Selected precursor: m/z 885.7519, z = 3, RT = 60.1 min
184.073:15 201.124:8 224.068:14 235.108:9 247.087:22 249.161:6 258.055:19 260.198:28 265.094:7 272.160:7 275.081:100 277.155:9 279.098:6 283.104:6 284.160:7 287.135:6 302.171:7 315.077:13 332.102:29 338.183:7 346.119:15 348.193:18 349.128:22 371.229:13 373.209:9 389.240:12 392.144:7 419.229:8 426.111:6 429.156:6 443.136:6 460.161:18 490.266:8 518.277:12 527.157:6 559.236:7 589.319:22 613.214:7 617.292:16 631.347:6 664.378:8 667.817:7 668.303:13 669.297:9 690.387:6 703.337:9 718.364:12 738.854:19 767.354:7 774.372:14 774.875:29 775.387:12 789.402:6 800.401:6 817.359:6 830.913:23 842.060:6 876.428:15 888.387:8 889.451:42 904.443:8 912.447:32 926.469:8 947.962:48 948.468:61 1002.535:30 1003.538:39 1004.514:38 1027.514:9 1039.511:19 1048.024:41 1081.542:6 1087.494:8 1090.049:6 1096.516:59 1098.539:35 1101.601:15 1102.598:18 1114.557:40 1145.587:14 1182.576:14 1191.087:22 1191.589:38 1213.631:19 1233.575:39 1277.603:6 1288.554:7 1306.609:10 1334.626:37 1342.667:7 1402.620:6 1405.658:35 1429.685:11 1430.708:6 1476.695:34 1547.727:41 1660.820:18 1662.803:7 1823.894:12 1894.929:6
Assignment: NC(cam)GQTSLAYLAAATHGYSAEAEELK
Estimated probability: 0.99
Theoretical neutral mass: 2654.2282 Da
Precursor mass error: +2.1 ppm
Share of listed intensity explained: 67%
Cleavages seen: 21 of 24
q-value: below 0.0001
Order not fixed by the main ion series: N1-C2, G16-Y17, L24-K25
Peak labels:
- 201.124: internal SL
- 235.108: internal AY
- 247.087: a2
- 249.161: internal YL-CO
- 258.055: b2-NH3
- 260.198: y2
- 272.160: internal SLA
- 275.081: b2
- 277.155: internal YL
- 284.160: internal TSL-H2O
- 287.135: internal GQT
- 302.171: internal TSL
- 315.077: b3-NH3
- 332.102: b3
- 346.119: internal C(cam)GQ
- 348.193: internal LAY
- 371.229: y3-H2O
- 373.209: internal TSLA
- 389.240: y3
- 419.229: internal AYLA
- 443.136: b4-NH3
- 460.161: b4
- 518.277: y4
- 589.319: y5
- 617.292: y11++
- 667.817: y12++
- 703.337: y13++
- 718.364: y6
- 738.854: y14++
- 774.372: y15++
- 775.387: y22+++
- 789.402: y7
- 830.913: y16++
- 876.428: y8
- 912.447: y17++
- 947.962: y18++
- 948.468: y18++ 13C
- 1004.514: y19++
- 1048.024: y20++
- 1096.516: y10
- 1098.539: y21++
- 1182.576: y23-NH3++
- 1191.087: y23++
- 1191.589: y23++ 13C
- 1233.575: y11
- 1334.626: y12
- 1405.658: y13
- 1476.695: y14
- 1547.727: y15
- 1660.820: y16
- 1823.894: y17
- 1894.929: y18
Probably mixed in: EFDYLVIGGGSGGIASAR [z=2] - b3 392.144, y11 889.451, y12 1002.535, y13 1101.601

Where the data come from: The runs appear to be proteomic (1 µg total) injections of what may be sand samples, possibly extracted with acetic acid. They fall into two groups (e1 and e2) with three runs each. The enzyme used for digestion was trypsin. Dissociation method: HCD.